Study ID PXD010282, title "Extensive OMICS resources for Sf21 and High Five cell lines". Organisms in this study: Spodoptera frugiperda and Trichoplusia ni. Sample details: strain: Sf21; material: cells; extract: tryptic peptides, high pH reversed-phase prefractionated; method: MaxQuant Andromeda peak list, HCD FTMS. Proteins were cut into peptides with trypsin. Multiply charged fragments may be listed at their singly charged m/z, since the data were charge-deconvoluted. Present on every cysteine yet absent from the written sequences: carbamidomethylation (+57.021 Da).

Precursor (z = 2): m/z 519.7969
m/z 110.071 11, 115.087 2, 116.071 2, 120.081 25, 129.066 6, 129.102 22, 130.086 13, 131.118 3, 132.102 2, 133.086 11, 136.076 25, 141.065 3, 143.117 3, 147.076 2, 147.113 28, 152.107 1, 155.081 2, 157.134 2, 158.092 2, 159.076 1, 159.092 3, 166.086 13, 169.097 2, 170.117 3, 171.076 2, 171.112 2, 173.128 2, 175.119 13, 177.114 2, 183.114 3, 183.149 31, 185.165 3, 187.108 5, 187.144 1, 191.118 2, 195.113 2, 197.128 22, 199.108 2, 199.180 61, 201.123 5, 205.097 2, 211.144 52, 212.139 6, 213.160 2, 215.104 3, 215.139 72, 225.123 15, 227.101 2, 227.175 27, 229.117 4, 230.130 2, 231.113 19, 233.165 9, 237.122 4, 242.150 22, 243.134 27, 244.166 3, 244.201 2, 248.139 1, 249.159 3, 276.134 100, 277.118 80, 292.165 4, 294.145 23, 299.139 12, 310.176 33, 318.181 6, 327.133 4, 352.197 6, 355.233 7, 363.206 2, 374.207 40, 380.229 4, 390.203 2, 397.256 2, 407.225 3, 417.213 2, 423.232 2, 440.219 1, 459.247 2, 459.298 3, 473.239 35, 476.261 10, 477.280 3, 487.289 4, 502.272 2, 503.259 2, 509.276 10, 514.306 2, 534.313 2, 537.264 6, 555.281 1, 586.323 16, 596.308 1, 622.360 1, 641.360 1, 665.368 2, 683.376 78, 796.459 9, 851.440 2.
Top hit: ELLPLYYK [99%]
Mods: none
Molecular formula: C52H79N9O13
Theoretical neutral mass: 1037.5797 Da
Precursor error: -0.5 ppm
Share of listed intensity explained: 37%
Bond coverage: 6 of 7
Order not shown by the fragments: E1-L2
Identified fragments:
147.11,y1
310.18,y2
473.24,y3
586.32,y4
683.38,y5
796.46,y6
243.13,b2
129.10,y1-H2O
130.09,y1-NH3
292.17,y2-H2O
225.12,b2-H2O
215.14,a2
374.21,PLY internal
440.22,LYY internal
487.29,LPLY internal
136.08,imm Y